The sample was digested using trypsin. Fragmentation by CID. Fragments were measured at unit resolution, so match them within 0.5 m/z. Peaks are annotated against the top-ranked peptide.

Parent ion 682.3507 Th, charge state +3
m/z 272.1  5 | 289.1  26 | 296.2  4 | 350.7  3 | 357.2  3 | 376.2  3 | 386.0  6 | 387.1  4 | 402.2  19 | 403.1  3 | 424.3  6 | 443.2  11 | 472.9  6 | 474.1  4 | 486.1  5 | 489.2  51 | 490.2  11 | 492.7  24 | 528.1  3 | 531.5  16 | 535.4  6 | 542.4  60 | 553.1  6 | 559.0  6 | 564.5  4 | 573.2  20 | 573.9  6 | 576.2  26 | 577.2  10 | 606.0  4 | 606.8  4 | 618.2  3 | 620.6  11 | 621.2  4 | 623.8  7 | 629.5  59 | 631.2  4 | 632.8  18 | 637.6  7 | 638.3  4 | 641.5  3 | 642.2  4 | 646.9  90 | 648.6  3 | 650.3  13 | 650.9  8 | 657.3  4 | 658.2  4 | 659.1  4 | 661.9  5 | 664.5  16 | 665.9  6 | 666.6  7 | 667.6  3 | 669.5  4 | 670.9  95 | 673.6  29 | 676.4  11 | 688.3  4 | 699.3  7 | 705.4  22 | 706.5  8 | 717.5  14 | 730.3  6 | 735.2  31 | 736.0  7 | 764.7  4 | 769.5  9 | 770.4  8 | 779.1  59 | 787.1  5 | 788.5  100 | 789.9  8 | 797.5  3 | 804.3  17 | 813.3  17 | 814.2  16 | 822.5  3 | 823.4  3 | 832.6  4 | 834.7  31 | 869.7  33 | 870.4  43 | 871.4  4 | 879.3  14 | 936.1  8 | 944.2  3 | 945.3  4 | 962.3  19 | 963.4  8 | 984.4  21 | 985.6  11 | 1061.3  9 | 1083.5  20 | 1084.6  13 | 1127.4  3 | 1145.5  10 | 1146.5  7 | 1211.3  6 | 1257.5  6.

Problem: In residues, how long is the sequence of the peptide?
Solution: Residue count: 17.

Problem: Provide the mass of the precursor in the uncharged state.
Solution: 2044.030 Da, i.e. (m/z − 1.00728) × 3.

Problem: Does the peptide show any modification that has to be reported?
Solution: Yes, a TMT 6/10/11-plex tag on the N-terminus.

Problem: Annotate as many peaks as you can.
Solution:
y2 +NR	289.1
y3 +I	402.2
y4 +S	489.2
y5 +S	576.2
y6 +E	705.4
y8 +QE	962.3
y9^2+ +V	531.5
y11 +PV	1257.5
y11^2+	629.5
b6	788.5
b7^2+ +P	443.2
b8 +V	984.4
b8^2+	492.7
b9 +V	1083.5
b9^2+	542.4
b11^2+ +QE	670.9
b12^2+ +E	735.2
b13^2+ +S	779.1
b15^2+ +SI	879.3
b16^2+ +N	936.1
y6-NH3	688.3
b14-H2O^2+	813.3
b15-H2O^2+	869.7
parent-H2O^3+	676.4
y3 isotope	403.1
y4 isotope	490.2
y5 isotope	577.2
y6 isotope	706.5
y8 isotope	963.4
b8 isotope	985.6
b9 isotope	1084.6

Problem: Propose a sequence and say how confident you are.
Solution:
1. [+229.1629]-EAEASAPVVQEESSINR - 0.99

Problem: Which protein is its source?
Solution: PHD finger protein 24 (Phf24, Q80TL4, Mus musculus), residues 60 to 76.

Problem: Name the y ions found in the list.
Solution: y2, y3, y4, y5, y6, y8, y9 and y11.

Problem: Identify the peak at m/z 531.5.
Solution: For m/z 531.5, the assignment is y9^2+: the last 9 residues (VQEESSINR), charge 2+.